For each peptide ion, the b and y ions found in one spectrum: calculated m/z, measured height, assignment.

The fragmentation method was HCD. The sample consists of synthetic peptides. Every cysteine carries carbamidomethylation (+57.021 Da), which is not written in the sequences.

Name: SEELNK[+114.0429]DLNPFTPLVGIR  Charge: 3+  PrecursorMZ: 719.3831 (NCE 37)
175.119	110	y1+
217.082	360	b2+
288.203	20	y2+
327.719	90	y6++
345.224	110	y3+
346.124	220	b3+
378.242	10	y7++
444.293	160	y4+
459.209	40	b4+
500.303	10	y9++
557.377	110	y5+
573.251	20	b5+
654.430	999	y6+
755.477	440	y7+
815.389	30	b6+
902.546	160	y8+
930.416	40	b7+
999.599	450	y9+
1043.500	30	b8+
1113.641	50	y10+
1157.543	30	b9+
1226.726	10	y11+

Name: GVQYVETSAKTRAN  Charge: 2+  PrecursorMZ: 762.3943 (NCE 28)
157.097	170	b2+
285.156	849	b3+
360.199	100	y3+
424.733	30	y8++
448.219	539	b4+
461.247	230	y4+
489.254	90	y9++
538.788	150	y10++
547.287	300	b5+
589.342	200	y5+
620.320	470	y11++
660.379	210	y6+
660.849	230	b12++
676.330	300	b6+
684.349	789	y12++
696.367	290	b13++
733.884	50	y13++
747.411	390	y7+
777.378	60	b7+
848.458	509	y8+
864.410	20	b8+
935.447	40	b9+
977.501	999	y9+
1076.569	559	y10+
1164.589	40	b11+
1239.633	430	y11+
1367.691	40	y12+

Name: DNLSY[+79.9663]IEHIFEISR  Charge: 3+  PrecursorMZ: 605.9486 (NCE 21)
230.077	330	b2+
343.161	100	b3+
430.193	20	b4+
504.278	20	y4+
515.769	30	y8++
572.311	60	y9++
651.346	30	y5+
693.826	420	y10++
737.342	999	y11++
793.884	490	y12++

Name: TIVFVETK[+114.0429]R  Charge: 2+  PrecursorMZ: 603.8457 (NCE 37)
175.119	180	y1+
215.139	939	b2+
314.207	220	b3+
373.711	10	y5++
417.257	70	y2+
447.246	10	y6++
461.276	30	b4+
518.305	290	y3+
647.347	579	y4+
689.387	10	b6+
746.416	729	y5+
893.484	999	y6+
992.552	769	y7+

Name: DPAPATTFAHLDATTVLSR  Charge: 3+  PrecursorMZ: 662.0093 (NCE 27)
175.119	10	y1+
213.087	280	b2+
284.124	350	b3+
375.235	20	y3+
381.177	20	b4+
505.241	10	b10++
556.807	20	y10++
575.351	10	y5+
592.325	10	y11++
665.859	20	y12++
676.399	20	y6+
716.383	40	y13++
747.436	20	y7+
766.907	80	y14++
802.426	100	y15++
850.952	999	y16++
862.463	60	y8+
886.471	140	y17++
975.547	40	y9+
1112.606	30	y10+
1183.643	20	y11+

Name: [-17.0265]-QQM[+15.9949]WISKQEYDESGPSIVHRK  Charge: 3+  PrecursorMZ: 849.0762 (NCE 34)
147.113	70	y1+
240.098	250	b2+
270.174	20	y4++
303.214	130	y2+
387.133	999	b3+
418.759	210	y7++
440.273	290	y3+
447.269	180	y8++
490.785	100	y9++
539.341	380	y4+
555.307	80	y10++
573.213	260	b4+
612.820	30	y11++
652.425	150	y5+
686.297	90	b5+
694.352	20	y12++
739.457	210	y6+
758.873	20	y13++
773.329	40	b6+
822.902	30	y14++
836.510	320	y7+
886.950	50	y15++
893.532	320	y8+
930.466	160	y16++
980.564	300	y9+
987.008	70	y17++
1029.482	50	b8+
1080.048	40	y18++
1109.606	150	y10+
1158.525	80	b9+
1224.633	130	y11+
1321.588	30	b10+
1387.696	80	y12+
1436.615	40	b11+
1516.739	50	y13+

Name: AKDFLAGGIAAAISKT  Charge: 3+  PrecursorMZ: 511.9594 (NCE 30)
120.066	160	y1+
200.139	90	b2+
224.642	30	y4++
248.160	290	y2+
260.160	70	y5++
295.679	70	y6++
315.166	50	b3+
331.198	70	y7++
335.193	639	y3+
352.192	20	b7++
380.703	50	b8++
387.740	30	y8++
437.245	60	b9++
448.277	539	y4+
462.235	80	b4+
472.764	50	b10++
508.282	20	b11++
519.314	859	y5+
575.319	170	b5+
590.351	739	y6+
600.343	10	b13++
646.356	170	b6+
661.388	859	y7+
703.377	70	b7+
760.399	999	b8+
774.472	50	y8+
873.483	470	b9+
888.515	80	y10+
944.520	170	b10+
959.552	30	y11+
1015.557	80	b11+
1086.594	80	b12+
1199.678	20	b13+
1286.710	10	b14+

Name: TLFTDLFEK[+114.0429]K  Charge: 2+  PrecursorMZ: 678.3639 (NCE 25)
147.113	70	y1+
215.139	829	b2+
362.207	230	b3+
389.251	140	y2+
463.255	90	b4+
497.764	40	y7++
518.293	180	y3+
571.298	999	y8++
578.282	100	b5+
627.840	90	y9++
665.362	380	y4+
691.366	80	b6+
778.446	230	y5+
838.435	30	b7+
893.473	380	y6+
967.477	30	b8+
994.520	709	y7+
1141.589	989	y8+
1209.615	40	b9+